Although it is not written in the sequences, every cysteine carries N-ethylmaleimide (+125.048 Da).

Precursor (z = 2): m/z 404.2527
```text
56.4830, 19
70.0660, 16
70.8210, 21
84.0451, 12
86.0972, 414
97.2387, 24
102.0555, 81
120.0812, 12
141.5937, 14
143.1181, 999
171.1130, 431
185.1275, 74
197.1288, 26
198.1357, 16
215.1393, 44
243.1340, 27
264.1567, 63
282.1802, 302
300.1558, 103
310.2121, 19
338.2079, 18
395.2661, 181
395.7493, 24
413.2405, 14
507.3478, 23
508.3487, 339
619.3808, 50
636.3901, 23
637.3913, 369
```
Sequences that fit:
1. GLEIIPR[Label:13C(6)15N(4)]: 0.99
Modifications: a heavy SILAC label on R7 | Molecular formula: C30[13C]6H64N6[15N]4O10 | Monoisotopic mass: 806.4890 Da | Mass error: +2.3 ppm | Bonds covered: 5 of 6 | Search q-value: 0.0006 | Protein match: T-complex protein 1 subunit eta (CCT7, Q9VHL2) | Precursor neutral mass: 806.491 Da | Residues whose order the peaks leave open: G1-L2
Peak annotations: 70.0660 imm(P); 84.0451 imm(E-H2O); 86.0972 imm(L/I); 102.0555 imm(E); 143.1181 a2; 171.1130 b2; 185.1275 y1; 215.1393 int LE-CO; 243.1340 int LE; 282.1802 y2; 300.1558 b3; 395.2661 y3; 413.2405 b4; 508.3487 y4; 619.3808 y5-H2O; 637.3913 y5

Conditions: Sample origin: Drosophila melanogaster. The sample: strain: S2R+; material: cells; silac mix: Hakai knockdown (heavy) vs lacZ control knockdown (light), forward. For digestion, trypsin was used. Spectra were recorded on Q Exactive Plus using HCD fragmentation.